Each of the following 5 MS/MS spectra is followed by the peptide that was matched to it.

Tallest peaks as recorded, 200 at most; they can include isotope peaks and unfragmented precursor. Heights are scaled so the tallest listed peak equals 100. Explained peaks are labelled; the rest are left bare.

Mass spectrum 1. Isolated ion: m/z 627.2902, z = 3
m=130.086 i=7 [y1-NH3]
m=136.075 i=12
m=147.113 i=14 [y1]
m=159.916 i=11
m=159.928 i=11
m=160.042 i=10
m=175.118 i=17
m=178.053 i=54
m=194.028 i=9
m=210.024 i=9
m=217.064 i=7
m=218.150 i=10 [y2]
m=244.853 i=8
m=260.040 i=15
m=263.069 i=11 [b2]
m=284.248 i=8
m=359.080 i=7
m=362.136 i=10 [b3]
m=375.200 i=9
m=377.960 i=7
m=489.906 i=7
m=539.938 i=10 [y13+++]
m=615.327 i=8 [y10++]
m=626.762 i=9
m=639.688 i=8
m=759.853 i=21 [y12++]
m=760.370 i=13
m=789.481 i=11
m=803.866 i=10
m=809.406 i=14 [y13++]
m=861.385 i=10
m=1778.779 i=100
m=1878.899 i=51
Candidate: M[+15.9949]DVC[+57.0215]ETHLHWHTVAK
How sure: 0.90
Other possibilities: none close
Calculated monoisotopic mass: 1878.8505 Da; Neutral mass: 1878.849 Da

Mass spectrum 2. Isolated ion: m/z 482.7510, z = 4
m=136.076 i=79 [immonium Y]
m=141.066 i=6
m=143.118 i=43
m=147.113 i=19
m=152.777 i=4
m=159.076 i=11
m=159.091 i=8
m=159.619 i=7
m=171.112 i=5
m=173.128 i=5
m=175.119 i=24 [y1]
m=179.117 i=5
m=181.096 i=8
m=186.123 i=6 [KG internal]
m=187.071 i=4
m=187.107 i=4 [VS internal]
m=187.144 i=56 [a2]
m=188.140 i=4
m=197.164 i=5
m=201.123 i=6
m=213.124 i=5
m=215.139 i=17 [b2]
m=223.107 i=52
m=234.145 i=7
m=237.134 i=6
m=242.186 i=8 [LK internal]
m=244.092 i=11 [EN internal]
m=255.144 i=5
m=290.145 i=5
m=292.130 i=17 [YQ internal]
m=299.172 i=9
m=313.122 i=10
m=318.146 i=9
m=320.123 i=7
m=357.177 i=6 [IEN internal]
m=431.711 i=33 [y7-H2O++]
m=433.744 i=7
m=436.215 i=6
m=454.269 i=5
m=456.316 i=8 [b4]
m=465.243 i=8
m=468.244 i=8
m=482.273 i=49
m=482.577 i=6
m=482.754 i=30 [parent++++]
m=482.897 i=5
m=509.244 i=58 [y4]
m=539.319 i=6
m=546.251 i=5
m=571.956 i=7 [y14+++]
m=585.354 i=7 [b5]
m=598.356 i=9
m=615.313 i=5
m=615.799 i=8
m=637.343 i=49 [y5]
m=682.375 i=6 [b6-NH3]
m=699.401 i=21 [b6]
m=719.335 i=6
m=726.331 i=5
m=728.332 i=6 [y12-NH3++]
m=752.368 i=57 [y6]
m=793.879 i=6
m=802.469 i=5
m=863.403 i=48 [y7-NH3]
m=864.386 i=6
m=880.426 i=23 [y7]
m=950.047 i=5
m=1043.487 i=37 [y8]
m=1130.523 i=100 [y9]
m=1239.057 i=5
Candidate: TLKIENVSYQDKGNYR
How sure: 0.99
Other possibilities: none close
Calculated monoisotopic mass: 1926.9799 Da; Neutral mass: 1926.975 Da

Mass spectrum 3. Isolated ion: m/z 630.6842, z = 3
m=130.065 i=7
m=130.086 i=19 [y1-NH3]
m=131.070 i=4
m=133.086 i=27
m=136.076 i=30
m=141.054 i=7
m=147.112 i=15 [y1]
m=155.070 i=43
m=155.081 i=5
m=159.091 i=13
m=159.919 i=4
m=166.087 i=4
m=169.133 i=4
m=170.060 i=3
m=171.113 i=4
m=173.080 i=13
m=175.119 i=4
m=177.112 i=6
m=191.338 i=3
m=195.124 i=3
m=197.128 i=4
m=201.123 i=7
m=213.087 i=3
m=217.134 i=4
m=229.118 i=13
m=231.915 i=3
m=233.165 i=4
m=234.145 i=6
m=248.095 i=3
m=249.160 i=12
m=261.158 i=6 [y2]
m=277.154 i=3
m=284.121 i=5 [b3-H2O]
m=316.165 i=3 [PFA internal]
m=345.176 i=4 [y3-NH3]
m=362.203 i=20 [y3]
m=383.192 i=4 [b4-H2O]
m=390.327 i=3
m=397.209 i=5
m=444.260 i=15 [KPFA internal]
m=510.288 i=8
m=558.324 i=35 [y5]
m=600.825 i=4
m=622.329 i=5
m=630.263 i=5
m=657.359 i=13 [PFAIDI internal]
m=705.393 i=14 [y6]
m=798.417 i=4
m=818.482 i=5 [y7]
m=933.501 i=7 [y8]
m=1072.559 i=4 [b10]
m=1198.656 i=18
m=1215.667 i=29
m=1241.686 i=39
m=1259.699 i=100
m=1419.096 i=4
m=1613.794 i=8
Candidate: EATVKPFAIDIFPVTNK
How sure: 0.90
Other possibilities: none close
Calculated monoisotopic mass: 1889.0299 Da; Neutral mass: 1889.031 Da

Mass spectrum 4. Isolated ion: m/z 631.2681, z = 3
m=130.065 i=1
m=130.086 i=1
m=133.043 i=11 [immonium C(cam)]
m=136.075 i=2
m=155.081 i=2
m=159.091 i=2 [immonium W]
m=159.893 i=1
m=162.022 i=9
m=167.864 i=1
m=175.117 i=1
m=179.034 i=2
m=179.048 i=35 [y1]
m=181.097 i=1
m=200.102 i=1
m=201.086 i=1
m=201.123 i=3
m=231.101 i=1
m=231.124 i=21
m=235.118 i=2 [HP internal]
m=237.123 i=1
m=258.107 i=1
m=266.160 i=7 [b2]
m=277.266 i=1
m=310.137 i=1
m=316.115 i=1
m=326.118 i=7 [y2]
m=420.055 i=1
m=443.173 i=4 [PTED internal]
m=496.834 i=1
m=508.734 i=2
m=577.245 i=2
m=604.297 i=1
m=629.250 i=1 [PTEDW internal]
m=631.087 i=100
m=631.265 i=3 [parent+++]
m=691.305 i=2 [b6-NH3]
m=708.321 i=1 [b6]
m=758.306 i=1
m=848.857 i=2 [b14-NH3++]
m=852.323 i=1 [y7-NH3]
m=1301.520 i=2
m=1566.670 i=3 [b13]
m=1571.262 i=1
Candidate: KHPTEDWEKDEGNFC[+57.0215]
How sure: 0.90
Other possibilities: none close
Calculated monoisotopic mass: 1890.7843 Da; Neutral mass: 1890.782 Da

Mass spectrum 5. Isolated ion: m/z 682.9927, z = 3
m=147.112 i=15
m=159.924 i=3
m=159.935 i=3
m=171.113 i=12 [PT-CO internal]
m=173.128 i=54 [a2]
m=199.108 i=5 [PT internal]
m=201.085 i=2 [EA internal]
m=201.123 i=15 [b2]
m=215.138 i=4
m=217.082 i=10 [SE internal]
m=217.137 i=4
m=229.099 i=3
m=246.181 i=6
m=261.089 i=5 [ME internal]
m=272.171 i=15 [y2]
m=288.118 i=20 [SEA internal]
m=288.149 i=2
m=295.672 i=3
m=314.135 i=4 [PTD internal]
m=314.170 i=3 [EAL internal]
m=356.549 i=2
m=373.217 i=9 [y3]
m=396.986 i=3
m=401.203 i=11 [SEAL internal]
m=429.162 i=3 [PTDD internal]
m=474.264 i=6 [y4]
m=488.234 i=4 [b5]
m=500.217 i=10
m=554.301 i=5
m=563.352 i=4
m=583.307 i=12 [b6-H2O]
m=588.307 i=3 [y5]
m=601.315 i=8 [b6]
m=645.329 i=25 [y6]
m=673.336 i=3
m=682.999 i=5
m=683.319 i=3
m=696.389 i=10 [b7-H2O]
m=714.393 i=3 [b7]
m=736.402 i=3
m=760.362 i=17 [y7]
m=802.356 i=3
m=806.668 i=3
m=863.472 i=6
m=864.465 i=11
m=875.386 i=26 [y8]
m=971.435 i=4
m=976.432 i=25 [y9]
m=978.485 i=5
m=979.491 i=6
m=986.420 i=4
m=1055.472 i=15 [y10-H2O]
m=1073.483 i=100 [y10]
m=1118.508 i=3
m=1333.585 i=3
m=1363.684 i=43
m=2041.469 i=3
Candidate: TVSEALLMEPTDDGNTTPR
How sure: 0.99
Other possibilities: none close
Calculated monoisotopic mass: 2045.9575 Da; Neutral mass: 2045.956 Da

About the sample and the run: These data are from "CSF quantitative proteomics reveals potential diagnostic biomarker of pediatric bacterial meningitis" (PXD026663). The specimen is from Homo sapiens. CSF 50 ul, RapigestSF denaturation, DTT reduction, IAM alkylation, overnight trypsin digestion, desalting; nanoLC (EASY-nLC 1000) Q Exactive Plus, 120 min gradient, DDA HCD. The digesting enzyme was trypsin. Fragment peaks have been charge-reduced to 1+ wherever their charge could be determined.